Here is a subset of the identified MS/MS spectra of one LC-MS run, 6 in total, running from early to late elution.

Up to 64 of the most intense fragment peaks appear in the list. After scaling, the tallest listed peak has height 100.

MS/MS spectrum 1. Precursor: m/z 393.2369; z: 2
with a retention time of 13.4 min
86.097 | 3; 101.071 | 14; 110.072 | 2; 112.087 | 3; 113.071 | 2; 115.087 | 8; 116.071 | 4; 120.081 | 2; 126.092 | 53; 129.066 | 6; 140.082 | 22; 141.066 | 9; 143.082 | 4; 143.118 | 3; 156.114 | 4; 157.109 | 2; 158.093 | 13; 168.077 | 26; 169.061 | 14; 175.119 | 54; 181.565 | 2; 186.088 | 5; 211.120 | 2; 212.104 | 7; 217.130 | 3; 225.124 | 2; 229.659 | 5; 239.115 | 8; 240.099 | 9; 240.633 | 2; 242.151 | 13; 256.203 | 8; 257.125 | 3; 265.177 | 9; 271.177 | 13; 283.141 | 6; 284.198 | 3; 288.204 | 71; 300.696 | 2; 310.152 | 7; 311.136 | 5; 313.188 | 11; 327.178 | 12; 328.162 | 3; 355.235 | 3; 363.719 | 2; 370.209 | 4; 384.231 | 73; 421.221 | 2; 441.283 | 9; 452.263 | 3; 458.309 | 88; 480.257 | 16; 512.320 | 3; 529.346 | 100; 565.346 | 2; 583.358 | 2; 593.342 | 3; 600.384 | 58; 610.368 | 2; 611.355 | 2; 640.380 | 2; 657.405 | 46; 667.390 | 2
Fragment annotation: 175.12 [y1+ +R]; 288.20 [y2+ +L]; 458.31 [y3+ +K[+42.0106]]; 529.35 [y4+ +A]; 265.18 [y4++]; 600.38 [y5+ +A]; 300.70 [y5++]; 657.41 [y6+ +G]; 186.09 [b2+ +QG]; 257.13 [b3+ +A]; 328.16 [b4+ +A]; 611.36 [b6+ +K[+42.0106]L]; 157.11 [y1-H2O+]; 271.18 [y2-NH3+]; 441.28 [y3-NH3+]; 512.32 [y4-NH3+]; 583.36 [y5-NH3+]; 640.38 [y6-NH3+]; 168.08 [b2-H2O+]; 169.06 [b2-NH3+]; 239.12 [b3-H2O+]; 240.10 [b3-NH3+]; 310.15 [b4-H2O+]; 311.14 [b4-NH3+]; 480.26 [b5-H2O+]; 240.63 [b5-H2O++]; 593.34 [b6-H2O+]; 101.07 [a1+]; 158.09 [a2+]; 384.23 [precursor-H2O++]; 115.09 [internal AA-CO]; 129.07 [internal GA]; 143.08 [internal AA]; 242.15 [internal AK[+42.0106]]; 256.20 [internal K[+42.0106]L-CO]; 284.20 [internal K[+42.0106]L]; 313.19 [internal AAK[+42.0106]]; 355.24 [internal AK[+42.0106]L]; 370.21 [internal GAAK[+42.0106]]; 86.10 [immonium L/I]; 112.09 [immonium R-NH3]; 126.09 [immonium K(ac)-NH3]; 143.12 [immonium K(ac)]
Candidate peptides:
1) QGAAK[+42.0106]LR - confident
Mass error: +4.7 ppm; Share of listed intensity explained: 89%; Backbone bonds with an ion: 6 of 6; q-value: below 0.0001; Precursor neutral mass: 784.459 Da

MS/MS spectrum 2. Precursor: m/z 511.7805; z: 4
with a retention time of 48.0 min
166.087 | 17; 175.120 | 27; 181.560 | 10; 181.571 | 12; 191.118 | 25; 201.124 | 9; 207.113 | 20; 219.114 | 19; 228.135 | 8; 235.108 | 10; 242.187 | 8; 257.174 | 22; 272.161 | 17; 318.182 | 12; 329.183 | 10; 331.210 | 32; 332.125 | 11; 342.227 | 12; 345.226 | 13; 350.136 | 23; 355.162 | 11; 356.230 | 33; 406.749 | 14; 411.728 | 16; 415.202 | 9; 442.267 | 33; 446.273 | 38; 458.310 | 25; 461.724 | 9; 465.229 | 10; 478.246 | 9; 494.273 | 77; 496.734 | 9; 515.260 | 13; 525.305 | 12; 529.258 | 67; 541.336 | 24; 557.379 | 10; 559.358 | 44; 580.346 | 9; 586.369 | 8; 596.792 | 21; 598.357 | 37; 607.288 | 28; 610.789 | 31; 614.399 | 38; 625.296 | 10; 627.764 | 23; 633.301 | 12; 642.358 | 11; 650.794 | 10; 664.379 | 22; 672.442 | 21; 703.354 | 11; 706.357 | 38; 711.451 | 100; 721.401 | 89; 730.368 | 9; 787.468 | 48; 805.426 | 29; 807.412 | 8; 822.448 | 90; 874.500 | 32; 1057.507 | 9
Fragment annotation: 175.12 [y1+ +R]; 345.23 [y2+ +K[+42.0106]]; 458.31 [y3+ +L]; 557.38 [y4+ +V]; 614.40 [y5+ +G]; 711.45 [y6+ +P]; 356.23 [y6++]; 703.35 [b6+]; 465.23 [b8++ +PE]; 1057.51 [b9+ +Q]; 529.26 [b9++]; 610.79 [b10++ +Y]; 201.12 [a2+]; 355.16 [internal PEQ]
Candidate peptides:
1) VEHVTHPEQYIPGVLK[+42.0106]R - confident
Mass error: +1.3 ppm; Share of listed intensity explained: 26%; Backbone bonds with an ion: 10 of 16; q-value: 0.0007; Precursor neutral mass: 2043.093 Da

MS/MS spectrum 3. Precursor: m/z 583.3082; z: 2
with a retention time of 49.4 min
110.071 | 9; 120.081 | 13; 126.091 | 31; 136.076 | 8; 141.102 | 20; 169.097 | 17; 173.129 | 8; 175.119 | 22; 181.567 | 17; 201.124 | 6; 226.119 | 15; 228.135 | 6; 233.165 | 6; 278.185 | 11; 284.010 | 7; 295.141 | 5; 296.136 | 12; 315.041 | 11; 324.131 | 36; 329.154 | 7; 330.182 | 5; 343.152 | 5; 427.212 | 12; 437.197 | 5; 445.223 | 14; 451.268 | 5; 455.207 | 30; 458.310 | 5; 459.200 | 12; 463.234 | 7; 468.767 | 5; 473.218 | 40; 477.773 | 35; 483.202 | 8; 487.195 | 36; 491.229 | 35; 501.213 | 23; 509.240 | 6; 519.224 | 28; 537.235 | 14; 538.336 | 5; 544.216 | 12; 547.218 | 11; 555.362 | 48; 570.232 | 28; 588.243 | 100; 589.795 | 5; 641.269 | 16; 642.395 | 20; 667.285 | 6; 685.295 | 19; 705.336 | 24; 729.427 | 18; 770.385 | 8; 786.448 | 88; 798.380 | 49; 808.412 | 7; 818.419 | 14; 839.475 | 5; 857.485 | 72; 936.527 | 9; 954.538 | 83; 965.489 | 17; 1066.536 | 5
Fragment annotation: 175.12 [y1+ +R]; 705.34 [y5+]; 818.42 [y6+ +I]; 965.49 [y7+ +F]; 1066.54 [y8+ +T]; 201.12 [b2+ +VT]; 330.18 [b3-H2O+]; 173.13 [a2+]; 120.08 [immonium F]; 126.09 [immonium K(ac)-NH3]
Candidate peptides:
1) VTFINK[+42.0106]MDR - fairly confident
Mass error: +4.9 ppm; Share of listed intensity explained: 11%; Backbone bonds with an ion: 5 of 8; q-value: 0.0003; Precursor neutral mass: 1164.602 Da

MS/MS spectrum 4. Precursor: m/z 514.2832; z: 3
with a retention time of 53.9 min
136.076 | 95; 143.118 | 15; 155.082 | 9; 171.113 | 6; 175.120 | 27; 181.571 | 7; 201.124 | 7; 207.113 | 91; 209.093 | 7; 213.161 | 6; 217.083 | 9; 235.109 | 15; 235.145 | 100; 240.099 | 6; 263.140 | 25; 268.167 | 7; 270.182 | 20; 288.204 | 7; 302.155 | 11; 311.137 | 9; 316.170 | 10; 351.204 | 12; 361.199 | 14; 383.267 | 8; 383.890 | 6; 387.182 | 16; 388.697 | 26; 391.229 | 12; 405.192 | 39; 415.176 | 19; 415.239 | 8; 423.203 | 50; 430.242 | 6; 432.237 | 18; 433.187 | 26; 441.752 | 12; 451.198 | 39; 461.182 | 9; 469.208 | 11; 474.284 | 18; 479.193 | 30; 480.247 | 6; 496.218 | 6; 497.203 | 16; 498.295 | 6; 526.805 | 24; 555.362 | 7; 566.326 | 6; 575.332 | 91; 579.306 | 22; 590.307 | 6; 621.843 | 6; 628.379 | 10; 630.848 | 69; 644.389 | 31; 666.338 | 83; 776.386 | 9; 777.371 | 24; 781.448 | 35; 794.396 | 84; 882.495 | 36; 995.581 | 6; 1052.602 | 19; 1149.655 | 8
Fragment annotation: 175.12 [y1+ +R]; 288.20 [y2+ +L]; 474.28 [y3+ +W]; 644.39 [y4+ +K[+42.0106]]; 781.45 [y5+ +H]; 391.23 [y5++]; 882.50 [y6+ +T]; 441.75 [y6++]; 995.58 [y7+ +L]; 498.30 [y7++]; 1052.60 [y8+ +G]; 526.81 [y8++]; 1149.66 [y9+ +P]; 575.33 [y9++]; 383.89 [y9+++]; 263.14 [b2+ +YV]; 566.33 [y9-H2O++]; 630.85 [y10-H2O++]; 235.15 [a2+]; 155.08 [internal PG]; 171.11 [internal GL]; 268.17 [internal PGL]; 136.08 [immonium Y]; 143.12 [immonium K(ac)]
Candidate peptides:
1) YVEPGLTHK[+42.0106]WLR - confident
Mass error: +5.2 ppm; Share of listed intensity explained: 45%; Backbone bonds with an ion: 10 of 11; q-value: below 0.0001; Precursor neutral mass: 1539.828 Da

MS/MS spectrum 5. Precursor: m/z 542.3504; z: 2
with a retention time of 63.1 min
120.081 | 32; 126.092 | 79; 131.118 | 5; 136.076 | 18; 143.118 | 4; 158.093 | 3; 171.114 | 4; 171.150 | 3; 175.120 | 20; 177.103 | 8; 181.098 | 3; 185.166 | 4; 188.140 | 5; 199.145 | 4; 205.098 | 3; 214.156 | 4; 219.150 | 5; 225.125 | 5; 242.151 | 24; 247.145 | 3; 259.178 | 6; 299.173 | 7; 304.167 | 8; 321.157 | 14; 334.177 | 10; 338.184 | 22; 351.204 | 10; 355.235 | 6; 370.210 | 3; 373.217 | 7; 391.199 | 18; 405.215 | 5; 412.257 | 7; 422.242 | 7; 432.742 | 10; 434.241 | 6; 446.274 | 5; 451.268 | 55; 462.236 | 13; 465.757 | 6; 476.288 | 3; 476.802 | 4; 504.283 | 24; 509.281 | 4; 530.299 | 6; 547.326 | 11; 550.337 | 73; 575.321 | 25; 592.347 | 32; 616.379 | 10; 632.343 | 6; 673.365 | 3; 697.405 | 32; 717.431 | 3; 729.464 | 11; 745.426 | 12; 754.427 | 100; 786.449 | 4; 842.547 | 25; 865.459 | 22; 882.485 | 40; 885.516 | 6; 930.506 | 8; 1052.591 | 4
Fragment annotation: 175.12 [y1+ +R]; 446.27 [y4+ +LAS]; 616.38 [y5+ +K[+42.0106]]; 729.46 [y6+ +L]; 842.55 [y7+ +L]; 242.15 [b2+ +LQ]; 355.24 [b3+ +L]; 158.09 [y1-NH3+]; 476.80 [y8-H2O++]; 225.13 [b2-NH3+]; 214.16 [a2+]; 126.09 [immonium K(ac)-NH3]; 143.12 [immonium K(ac)]
Candidate peptides:
1) LQLLK[+42.0106]LASR - fairly confident
Mass error: +4.7 ppm; Share of listed intensity explained: 22%; Backbone bonds with an ion: 5 of 8; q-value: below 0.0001; Precursor neutral mass: 1082.686 Da

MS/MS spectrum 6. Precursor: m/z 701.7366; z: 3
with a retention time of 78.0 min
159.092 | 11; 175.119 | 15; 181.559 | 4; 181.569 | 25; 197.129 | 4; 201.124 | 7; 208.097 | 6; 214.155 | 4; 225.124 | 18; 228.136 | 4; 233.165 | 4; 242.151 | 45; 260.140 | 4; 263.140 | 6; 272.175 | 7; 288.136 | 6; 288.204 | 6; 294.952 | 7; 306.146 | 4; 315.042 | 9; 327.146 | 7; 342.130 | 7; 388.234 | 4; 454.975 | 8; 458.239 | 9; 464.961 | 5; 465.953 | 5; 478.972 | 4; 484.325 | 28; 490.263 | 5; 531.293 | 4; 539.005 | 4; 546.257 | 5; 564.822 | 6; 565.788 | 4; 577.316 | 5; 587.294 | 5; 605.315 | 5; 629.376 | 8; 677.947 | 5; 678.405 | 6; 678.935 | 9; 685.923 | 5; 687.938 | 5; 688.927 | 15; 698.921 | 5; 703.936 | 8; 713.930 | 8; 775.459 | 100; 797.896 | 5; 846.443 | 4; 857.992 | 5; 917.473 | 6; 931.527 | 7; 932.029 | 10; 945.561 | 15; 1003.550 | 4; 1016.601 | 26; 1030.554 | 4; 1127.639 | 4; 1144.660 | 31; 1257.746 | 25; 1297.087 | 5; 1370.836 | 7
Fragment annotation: 175.12 [y1+ +R]; 288.20 [y2+ +L]; 484.33 [y4+ +PV]; 678.41 [y6+ +GH]; 775.46 [y7+ +P]; 388.23 [y7++]; 945.56 [y8+ +K[+42.0106]]; 1016.60 [y9+ +A]; 1144.66 [y10+ +Q]; 1257.75 [y11+ +I]; 629.38 [y11++]; 1370.84 [y12+ +I]; 685.92 [y12++]; 857.99 [y15++ +GTW]; 931.53 [y16++ +F]; 242.15 [b2+ +LQ]; 1127.64 [y10-NH3+]; 225.12 [b2-NH3+]; 214.16 [a2+]; 197.13 [internal PV]; 260.14 [internal TW-CO]; 288.14 [internal TW]; 306.15 [internal FGT]; 458.24 [internal GTWI]; 159.09 [immonium W]; 932.03 [y16++ M+1]
Candidate peptides:
1) LQFGTWIIQAK[+42.0106]PGHPVLR - confident
Mass error: +4.3 ppm; Share of listed intensity explained: 63%; Backbone bonds with an ion: 12 of 17; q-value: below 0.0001; Precursor neutral mass: 2102.188 Da

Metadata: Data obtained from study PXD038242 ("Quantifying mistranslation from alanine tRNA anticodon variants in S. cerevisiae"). The sample material stems from Saccharomyces cerevisiae. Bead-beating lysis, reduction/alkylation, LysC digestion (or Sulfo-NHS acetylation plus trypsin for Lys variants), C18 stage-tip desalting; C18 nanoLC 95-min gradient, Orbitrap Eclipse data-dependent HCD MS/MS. Sample details: material: cells; medium: medium lacking leucine and uracil. The proteins were cleaved with trypsin. Mass spectrometer: Orbitrap Eclipse. Fragmentation method: HCD.